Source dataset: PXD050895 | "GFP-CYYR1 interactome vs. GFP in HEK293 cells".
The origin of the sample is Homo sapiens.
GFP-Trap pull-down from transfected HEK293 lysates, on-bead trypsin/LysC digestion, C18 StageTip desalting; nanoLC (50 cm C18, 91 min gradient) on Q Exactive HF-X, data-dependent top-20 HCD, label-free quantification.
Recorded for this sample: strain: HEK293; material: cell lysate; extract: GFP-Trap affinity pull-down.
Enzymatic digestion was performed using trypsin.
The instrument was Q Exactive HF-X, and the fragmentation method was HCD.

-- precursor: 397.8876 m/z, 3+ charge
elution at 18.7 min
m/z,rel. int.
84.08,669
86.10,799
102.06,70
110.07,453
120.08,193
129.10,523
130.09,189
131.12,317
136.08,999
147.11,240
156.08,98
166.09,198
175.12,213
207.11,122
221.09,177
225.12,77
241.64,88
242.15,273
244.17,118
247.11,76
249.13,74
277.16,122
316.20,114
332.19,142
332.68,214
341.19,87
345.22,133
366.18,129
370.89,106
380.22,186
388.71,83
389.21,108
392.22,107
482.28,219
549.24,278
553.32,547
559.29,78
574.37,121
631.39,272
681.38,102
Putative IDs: not identified
Precursor neutral mass: 1190.641 Da